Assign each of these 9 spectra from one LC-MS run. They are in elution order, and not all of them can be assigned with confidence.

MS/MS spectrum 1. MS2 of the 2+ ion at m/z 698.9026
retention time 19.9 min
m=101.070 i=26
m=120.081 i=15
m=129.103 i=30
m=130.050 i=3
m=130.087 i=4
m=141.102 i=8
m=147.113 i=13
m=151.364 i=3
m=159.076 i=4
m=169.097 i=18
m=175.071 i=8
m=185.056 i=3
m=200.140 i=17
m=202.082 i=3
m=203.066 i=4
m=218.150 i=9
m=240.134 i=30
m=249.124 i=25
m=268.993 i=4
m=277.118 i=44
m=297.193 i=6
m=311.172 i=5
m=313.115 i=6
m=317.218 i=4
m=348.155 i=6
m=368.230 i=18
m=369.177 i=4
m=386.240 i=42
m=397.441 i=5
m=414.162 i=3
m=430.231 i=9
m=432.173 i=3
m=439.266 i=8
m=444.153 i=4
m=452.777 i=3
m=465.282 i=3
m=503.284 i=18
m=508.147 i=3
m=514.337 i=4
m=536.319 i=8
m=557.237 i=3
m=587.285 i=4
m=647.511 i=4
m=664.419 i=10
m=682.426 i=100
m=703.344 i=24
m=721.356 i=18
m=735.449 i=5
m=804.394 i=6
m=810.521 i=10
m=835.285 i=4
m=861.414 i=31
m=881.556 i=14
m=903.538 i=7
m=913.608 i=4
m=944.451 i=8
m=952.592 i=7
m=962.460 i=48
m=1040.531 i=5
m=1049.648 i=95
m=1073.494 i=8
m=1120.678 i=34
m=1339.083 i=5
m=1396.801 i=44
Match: FEAPAAKPAKPAAK (0.99)
Modified residues: none | Elemental formula: C65H105N17O17 | Precursor mass error: +2.3 ppm | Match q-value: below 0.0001 | From protein: Oxaloacetate decarboxylase alpha chain (oadA, A0A0B7GW12)
Explained peaks:
120.081  immonium F
129.103  y1-H2O
130.087  y1-NH3
141.102  internal-AP-CO
147.113  y1
169.097  internal-AP
200.140  y2-H2O
218.150  y2
240.134  internal-APA
249.124  a2
277.118  b2
297.193  internal-AKP
311.172  internal-APAA
348.155  b3
368.230  y4-H2O
369.177  internal-EAPA
386.240  y4
465.282  internal-PAAKP
514.337  y5
536.319  internal-PAAKPA
587.285  b6
682.426  y7
810.521  y8
881.556  y9
952.592  y10
1049.648  y11
1120.678  y12
1396.801  prec

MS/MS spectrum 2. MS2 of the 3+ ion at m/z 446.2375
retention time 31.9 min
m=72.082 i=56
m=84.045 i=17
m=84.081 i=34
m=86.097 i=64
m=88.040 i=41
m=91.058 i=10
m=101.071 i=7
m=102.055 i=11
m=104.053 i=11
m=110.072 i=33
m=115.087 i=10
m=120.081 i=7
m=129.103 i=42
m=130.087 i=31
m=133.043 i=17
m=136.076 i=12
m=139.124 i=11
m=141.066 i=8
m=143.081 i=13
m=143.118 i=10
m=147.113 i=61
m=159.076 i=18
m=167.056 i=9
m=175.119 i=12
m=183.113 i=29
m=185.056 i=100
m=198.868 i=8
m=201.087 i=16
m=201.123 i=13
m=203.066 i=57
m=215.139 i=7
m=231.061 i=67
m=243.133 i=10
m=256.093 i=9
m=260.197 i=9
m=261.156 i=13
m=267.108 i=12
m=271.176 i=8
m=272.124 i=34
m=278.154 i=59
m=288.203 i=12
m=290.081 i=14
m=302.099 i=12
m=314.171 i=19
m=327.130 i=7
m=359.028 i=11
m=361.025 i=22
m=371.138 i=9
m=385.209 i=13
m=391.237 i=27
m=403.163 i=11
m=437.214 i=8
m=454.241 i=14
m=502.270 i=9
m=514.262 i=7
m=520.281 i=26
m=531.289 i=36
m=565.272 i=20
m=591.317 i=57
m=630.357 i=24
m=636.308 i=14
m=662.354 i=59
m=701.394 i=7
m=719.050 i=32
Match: HEIGQAAVNELR (0.99)
Modified residues: none | Elemental formula: C56H93N19O19 | Precursor mass error: +0.9 ppm | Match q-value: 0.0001 | From protein: Kinase, PfkB family (FUT82_03075, A0A0B7GU92)
Explained peaks:
72.082  immonium V
84.045  immonium E-H2O
86.097  immonium L/I
101.071  immonium Q
102.055  immonium E
110.072  immonium H
175.119  y1
267.108  b2
271.176  y2-NH3
288.203  y2
437.214  b4
514.262  y4-NH3
531.289  y4
565.272  b5
591.317  y11-H2O(2+)
630.357  y5
636.308  b6
701.394  y6

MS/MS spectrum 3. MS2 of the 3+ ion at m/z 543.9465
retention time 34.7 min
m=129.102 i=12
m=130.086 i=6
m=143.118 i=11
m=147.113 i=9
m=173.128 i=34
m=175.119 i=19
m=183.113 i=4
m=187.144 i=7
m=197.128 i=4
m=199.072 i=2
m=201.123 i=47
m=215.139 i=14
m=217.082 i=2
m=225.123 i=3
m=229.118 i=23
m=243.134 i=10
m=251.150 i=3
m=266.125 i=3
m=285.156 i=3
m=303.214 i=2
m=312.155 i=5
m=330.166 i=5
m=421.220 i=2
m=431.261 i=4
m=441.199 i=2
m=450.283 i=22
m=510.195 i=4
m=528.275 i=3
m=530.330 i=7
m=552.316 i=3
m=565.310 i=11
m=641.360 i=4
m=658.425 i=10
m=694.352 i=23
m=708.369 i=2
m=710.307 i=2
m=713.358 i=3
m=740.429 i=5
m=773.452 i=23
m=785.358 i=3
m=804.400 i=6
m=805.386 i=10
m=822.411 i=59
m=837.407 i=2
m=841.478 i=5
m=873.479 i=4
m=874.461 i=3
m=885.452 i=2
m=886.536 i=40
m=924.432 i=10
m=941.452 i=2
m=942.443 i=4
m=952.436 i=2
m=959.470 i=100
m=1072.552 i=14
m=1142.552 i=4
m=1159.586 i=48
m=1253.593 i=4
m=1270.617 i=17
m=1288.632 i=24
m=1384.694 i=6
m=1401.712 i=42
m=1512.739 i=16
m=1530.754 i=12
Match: VELESLHQEDFKR (0.99)
Modified residues: none | Elemental formula: C71H112N20O24 | Precursor mass error: +1.1 ppm | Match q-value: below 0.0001 | From protein: ATP-dependent protease ATPase subunit HslU (hslU, A0AAE6IT19)
Explained peaks:
175.119  y1
199.072  internal-ES-H2O
201.123  a2
215.139  internal-EL-CO
217.082  internal-ES
225.123  internal-EL-H2O
229.118  b2
243.134  internal-EL
251.150  internal-LH
266.125  internal-HQ
303.214  y2
312.155  internal-LES-H2O
330.166  internal-LES
450.283  y3
510.195  internal-HQED
565.310  y4
694.352  y5
804.400  y6-H2O
805.386  y6-NH3
822.411  y6
941.452  y7-H2O
942.443  y7-NH3
959.470  y7
1072.552  y8
1142.552  y9-NH3
1159.586  y9
1270.617  y10-H2O
1288.632  y10
1384.694  y11-NH3
1401.712  y11
1512.739  y12-H2O
1530.754  y12

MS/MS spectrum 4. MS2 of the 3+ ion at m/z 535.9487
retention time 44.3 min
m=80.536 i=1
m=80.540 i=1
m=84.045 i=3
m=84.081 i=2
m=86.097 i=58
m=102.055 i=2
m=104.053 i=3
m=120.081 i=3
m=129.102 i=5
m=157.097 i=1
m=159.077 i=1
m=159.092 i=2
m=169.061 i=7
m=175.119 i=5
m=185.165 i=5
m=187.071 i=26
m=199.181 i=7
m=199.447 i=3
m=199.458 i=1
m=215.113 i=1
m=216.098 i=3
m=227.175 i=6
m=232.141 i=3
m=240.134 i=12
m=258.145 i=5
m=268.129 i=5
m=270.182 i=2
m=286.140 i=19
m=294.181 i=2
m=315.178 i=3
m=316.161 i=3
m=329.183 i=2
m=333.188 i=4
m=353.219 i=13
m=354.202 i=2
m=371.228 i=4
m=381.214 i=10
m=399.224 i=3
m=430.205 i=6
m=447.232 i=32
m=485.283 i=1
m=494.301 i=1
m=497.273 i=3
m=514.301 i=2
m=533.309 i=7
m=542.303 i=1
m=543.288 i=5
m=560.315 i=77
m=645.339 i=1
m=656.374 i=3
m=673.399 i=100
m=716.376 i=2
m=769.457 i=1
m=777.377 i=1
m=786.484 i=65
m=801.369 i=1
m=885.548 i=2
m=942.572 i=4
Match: KALSNMAIEDPAAFK (0.90)
Modified residues: none | Elemental formula: C71H116N18O22S | Precursor mass error: +0.6 ppm | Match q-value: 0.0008
Explained peaks:
84.045  immonium E-H2O
84.081  immonium K-NH3
86.097  immonium L/I
102.055  immonium E
104.053  immonium M
120.081  immonium F
129.102  y1-H2O
294.181  y2
316.161  y6-NH3(2+)
497.273  b5-NH3
514.301  b5
533.309  y5
645.339  b6
716.376  b7
777.377  y7
Looks chimeric with: EGVILINTGR/2 at m/z 536.31, with y1 175.119, b2 187.071, y2 232.141, b3 286.140, y3 333.188, b4 399.224, y4 447.232, y5 560.315, y6 673.399, y7 786.484, y8 885.548, y9 942.572

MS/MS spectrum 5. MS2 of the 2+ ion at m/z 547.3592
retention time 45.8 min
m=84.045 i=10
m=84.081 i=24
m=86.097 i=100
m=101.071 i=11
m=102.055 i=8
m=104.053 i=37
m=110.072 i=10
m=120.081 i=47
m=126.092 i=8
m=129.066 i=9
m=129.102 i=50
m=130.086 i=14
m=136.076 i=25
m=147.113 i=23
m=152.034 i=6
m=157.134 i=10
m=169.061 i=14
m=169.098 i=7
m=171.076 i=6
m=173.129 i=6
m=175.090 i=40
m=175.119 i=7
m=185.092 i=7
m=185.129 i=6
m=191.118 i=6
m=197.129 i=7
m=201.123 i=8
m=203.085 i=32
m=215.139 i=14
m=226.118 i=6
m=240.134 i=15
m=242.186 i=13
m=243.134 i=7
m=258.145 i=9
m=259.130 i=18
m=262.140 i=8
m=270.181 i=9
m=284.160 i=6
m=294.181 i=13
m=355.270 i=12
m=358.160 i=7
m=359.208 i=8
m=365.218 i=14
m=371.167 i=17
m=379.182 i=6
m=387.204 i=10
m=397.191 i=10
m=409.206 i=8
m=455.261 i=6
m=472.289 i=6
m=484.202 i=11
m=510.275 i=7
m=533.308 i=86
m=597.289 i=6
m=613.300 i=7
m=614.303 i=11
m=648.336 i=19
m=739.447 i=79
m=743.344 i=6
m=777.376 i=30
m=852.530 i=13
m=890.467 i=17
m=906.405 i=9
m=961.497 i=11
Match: LKIPAVPSIR (0.90)
Modified residues: none | Elemental formula: C51H92N14O12 | Precursor mass error: +1.8 ppm | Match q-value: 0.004
Explained peaks:
84.081  immonium K-NH3
86.097  immonium L/I
175.119  y1
242.186  b2
284.160  internal-VPS
355.270  b3
365.218  internal-PAVP
455.261  y4-NH3
472.289  y4
739.447  y7
852.530  y8

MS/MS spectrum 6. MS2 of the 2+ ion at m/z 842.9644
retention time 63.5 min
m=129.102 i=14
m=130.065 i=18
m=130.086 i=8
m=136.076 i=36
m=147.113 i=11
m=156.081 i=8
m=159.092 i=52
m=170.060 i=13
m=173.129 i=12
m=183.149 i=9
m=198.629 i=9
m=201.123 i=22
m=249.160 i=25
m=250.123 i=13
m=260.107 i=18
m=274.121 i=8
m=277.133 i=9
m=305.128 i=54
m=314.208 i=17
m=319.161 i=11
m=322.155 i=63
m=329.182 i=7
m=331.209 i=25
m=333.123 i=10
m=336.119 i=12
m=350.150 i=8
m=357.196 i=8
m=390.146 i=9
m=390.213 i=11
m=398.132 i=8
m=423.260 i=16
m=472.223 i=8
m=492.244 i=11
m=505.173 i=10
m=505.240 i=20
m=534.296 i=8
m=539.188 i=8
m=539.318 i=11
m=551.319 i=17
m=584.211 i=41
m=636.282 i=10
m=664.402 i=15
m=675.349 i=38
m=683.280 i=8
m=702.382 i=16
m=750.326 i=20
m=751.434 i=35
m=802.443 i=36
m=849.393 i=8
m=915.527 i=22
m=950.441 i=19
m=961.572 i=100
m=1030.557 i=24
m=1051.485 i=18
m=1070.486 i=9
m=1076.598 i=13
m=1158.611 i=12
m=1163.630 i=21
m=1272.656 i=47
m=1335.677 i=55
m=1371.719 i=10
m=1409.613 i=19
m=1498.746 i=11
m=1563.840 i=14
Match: SILVNQDISAVVDGVR (0.99)
Modified residues: none | Elemental formula: C72H125N21O25 | Precursor mass error: -0.8 ppm | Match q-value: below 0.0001
Explained peaks:
173.129  a2
201.123  b2
314.208  b3
331.209  y3
802.443  y8
915.527  y9
1030.557  y10
1158.611  y11
1272.656  y12
1371.719  y13
Looks chimeric with: WYGDSDPISLQYIK/2 at m/z 842.92, with y1 147.113, b2 350.150, y3 423.260, y4 551.319, y5 664.402, y6 751.434, y8 961.572, y9 1076.598, y10 1163.630, y12 1335.677, y13 1498.746

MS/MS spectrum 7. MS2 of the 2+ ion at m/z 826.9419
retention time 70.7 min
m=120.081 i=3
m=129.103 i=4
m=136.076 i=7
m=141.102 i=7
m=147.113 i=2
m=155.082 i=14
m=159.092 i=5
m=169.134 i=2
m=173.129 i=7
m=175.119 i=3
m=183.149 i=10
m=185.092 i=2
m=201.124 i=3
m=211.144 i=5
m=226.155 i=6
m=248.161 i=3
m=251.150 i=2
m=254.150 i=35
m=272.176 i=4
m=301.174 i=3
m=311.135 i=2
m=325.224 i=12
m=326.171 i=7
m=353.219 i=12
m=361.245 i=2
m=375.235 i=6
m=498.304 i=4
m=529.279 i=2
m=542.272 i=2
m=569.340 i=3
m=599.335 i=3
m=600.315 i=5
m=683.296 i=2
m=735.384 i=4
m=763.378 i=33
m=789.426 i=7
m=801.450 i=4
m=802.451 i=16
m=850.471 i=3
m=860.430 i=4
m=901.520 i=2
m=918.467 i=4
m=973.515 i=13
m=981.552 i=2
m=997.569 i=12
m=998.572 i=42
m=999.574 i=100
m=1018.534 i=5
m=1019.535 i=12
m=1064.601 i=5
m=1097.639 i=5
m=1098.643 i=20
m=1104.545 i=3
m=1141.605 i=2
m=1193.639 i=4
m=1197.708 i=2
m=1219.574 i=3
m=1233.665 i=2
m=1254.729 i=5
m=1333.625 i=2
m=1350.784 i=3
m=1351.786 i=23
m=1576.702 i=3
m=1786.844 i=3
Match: SGTTLETLTNELFVK (0.90)
Modified residues: none | Elemental formula: C73H121N17O26 | Precursor mass error: +1.4 ppm | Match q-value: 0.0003 | From protein: Glucose-6-phosphate isomerase (pgi, A0A0B7H033)
Explained peaks:
120.081  immonium F
129.103  y1-H2O
147.113  y1
850.471  y7
1064.601  y9
1193.639  y10
Looks chimeric with: KWVDAYPIVSIEDPLDQNDWEGYAHITK/4 at m/z 826.41, with y2 248.161, y3 361.245, y4 498.304, b4 529.279, y5 569.340, b5 600.315, b6 763.378, y7 789.426, b7 860.430, y8 918.467, b8 973.515, y9 1104.545, y10 1219.574, y11 1333.625, y13 1576.702, y15 1786.844

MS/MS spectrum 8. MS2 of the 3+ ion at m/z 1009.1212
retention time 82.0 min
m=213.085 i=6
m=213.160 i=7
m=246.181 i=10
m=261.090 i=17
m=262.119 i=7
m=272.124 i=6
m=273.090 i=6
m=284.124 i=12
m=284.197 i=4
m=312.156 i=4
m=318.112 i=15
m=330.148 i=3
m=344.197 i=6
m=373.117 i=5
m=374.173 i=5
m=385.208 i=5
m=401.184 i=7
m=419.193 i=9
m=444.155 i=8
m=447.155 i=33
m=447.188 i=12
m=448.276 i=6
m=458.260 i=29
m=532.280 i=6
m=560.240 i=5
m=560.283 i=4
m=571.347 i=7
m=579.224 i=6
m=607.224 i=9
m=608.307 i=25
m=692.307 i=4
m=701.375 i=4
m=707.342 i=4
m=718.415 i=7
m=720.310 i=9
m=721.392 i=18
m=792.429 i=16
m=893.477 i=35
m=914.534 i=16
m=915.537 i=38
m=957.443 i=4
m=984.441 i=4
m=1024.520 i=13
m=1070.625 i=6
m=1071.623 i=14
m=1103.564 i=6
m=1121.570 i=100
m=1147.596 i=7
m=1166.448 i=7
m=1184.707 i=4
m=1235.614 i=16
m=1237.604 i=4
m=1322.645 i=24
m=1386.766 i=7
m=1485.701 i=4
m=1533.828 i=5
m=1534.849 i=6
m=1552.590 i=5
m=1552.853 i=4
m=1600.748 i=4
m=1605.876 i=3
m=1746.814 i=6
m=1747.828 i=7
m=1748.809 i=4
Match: DAMEIC(+57.02)PDAYIFNYSNPMTAIC(+57.02)TTVK (0.99)
Modified residues: carbamidomethylation on C6 and carbamidomethylation on C22 | Elemental formula: C131H201N31O43S4 | Precursor mass error: +1.3 ppm | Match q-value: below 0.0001
Explained peaks:
246.181  y2
261.090  internal-ME
262.119  internal-FN
284.124  internal-PDA
318.112  b3
330.148  internal-PMT
373.117  internal-C(+57.02)PD
374.173  internal-MEI
401.184  internal-PMTA
444.155  internal-C(+57.02)PDA
447.155  b4
447.188  internal-PDAY
448.276  y4
560.240  b5
608.307  y5
707.342  internal-PDAYIF
721.392  y6
792.429  y7
893.477  y8
1024.520  y9
1103.564  y10-H2O
1121.570  y10
1166.448  b10
1235.614  y11
1322.645  y12
1485.701  y13
1746.814  y15
1747.828  y15 13C
Looks chimeric with: VLAEAFSDLGVPVFLPDVK/2 at m/z 1008.56, with b2 213.160, b3 284.197, y4 458.260, y5 571.347, y6 718.415, y8 914.534, y10 1070.625

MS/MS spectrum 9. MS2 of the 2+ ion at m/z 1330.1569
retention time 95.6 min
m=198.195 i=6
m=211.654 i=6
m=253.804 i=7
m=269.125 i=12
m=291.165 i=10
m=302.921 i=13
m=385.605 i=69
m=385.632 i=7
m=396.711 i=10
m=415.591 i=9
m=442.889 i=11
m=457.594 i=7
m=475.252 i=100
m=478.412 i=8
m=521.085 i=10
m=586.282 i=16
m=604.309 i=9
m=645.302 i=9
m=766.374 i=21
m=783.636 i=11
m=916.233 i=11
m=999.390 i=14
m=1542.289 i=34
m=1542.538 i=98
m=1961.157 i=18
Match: LSTGNVNLFEDFLSGLWYQPSSGK (0.60)
Explained peaks:
291.165  y3
475.252  y5
586.282  y6-NH3
766.374  y7

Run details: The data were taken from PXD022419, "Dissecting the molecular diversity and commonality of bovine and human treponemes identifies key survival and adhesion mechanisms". Sample conditions: organism: Treponema phagedenis; material: cell pellet. Cleaved with trypsin. Spectra were acquired on Q Exactive.